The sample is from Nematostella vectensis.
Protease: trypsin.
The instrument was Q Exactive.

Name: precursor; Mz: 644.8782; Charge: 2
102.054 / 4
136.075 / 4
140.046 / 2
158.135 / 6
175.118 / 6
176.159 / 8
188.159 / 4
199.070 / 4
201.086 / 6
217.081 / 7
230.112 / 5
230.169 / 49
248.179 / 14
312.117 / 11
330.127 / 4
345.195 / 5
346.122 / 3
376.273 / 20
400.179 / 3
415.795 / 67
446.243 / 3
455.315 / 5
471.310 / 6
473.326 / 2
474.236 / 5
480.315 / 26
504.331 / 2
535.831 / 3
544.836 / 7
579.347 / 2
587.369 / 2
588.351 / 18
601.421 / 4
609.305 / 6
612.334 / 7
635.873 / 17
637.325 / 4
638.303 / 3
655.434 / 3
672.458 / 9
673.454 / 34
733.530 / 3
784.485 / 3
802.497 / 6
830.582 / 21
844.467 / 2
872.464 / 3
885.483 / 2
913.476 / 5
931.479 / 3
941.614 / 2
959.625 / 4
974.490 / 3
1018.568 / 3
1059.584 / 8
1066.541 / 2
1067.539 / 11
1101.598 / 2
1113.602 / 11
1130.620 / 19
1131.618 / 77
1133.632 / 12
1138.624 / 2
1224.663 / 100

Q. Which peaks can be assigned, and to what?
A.
m/z 376.27: y1+ +K[TMT6plex]
m/z 733.53: y2+ +K[TMT6plex]
m/z 830.58: y3+ +P
m/z 959.63: y4+ +E
m/z 480.32: y4++
m/z 544.84: y5++ +E
m/z 588.35: y6++ +S
m/z 201.09: b2+ +[Acetyl]-AS
m/z 330.13: b3+ +E
m/z 913.48: b6+ +EPK[TMT6plex]
m/z 941.61: y4-H2O+
m/z 471.31: y4-H2O++
m/z 535.83: y5-H2O++
m/z 579.35: y6-H2O++
m/z 312.12: b3-H2O+
m/z 885.48: a6+
m/z 635.87: precursor-H2O++
m/z 346.12: internal SEE
m/z 102.05: imm(E)
m/z 230.17: whole tag

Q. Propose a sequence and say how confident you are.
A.
* [Acetyl]-ASEEPK[TMT6plex]K[TMT6plex]: 99%

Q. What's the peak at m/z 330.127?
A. The peak at m/z 330.127 comes from b3+, that is, the first 3 residues (ASE), charge 1+.

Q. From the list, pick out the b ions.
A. b2, b3 and b6.

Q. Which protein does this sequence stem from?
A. UspA domain-containing protein (NEMVEDRAFT_v1g236573, A7RRQ2), residues 2 to 8.